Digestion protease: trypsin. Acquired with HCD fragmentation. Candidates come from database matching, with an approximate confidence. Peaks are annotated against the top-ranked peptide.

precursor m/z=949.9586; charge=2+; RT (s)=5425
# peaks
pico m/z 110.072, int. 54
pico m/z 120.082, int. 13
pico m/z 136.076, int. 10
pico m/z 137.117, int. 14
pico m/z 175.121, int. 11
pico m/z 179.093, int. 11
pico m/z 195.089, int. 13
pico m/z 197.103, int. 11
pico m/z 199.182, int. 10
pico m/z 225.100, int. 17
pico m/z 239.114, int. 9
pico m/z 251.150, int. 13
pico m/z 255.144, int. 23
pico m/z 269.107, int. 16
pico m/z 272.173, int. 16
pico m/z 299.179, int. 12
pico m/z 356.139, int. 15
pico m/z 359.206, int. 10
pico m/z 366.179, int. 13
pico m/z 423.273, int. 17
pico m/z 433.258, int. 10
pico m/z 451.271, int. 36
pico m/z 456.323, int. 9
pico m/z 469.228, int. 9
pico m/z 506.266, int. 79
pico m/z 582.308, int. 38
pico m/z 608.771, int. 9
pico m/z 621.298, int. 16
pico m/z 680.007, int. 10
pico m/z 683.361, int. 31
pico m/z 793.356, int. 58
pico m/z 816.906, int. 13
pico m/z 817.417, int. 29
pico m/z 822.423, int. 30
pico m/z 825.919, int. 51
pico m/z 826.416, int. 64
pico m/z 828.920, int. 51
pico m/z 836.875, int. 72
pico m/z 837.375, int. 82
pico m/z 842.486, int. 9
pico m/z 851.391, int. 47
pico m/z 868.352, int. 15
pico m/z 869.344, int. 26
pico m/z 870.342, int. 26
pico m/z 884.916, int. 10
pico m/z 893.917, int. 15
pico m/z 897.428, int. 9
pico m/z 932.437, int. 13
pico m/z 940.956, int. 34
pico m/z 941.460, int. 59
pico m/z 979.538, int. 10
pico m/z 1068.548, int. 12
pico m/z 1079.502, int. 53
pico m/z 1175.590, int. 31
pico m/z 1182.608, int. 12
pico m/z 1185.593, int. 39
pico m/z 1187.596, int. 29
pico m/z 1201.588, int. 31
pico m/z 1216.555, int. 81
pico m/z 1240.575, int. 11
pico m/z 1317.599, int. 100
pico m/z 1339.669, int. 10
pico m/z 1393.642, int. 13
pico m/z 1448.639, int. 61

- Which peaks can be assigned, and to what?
  1317.599 [y11]; 837.375 [y14++ isotope]; 1216.555 [y10]; 506.266 [y4]; 836.875 [y14++]; 1448.639 [y12]; 941.460 [precursor-NH3++]; 793.356 [y13++]; 110.072 [imm. H]; 1079.502 [y9]; 851.391 [y7]; 582.308 [b5]; 451.271 [b4]; 940.956 [precursor-H2O++]; 683.361 [b6]; 255.144 [y2-NH3]; 225.100 [int. SH]; 423.273 [a4]; 621.298 [y5]; 272.173 [y2]; 269.107 [int. HM]; 356.139 [int. SHM]; 366.179 [int. HEV]; 932.437 [y8-H2O]; 120.082 [imm. F]; 1393.642 [b12]; 175.121 [y1]; 197.103 [int. SH-CO]; 884.916 [y15-NH3++]; 359.206 [y3]; 199.182 [a2]; 433.258 [b4-H2O]; 239.114 [int. TH]

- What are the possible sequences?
  1. ILSHMTHEVTEDFSPR, 99%

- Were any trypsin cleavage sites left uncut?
  Zero.

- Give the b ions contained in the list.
  b4, b5, b6 and b12.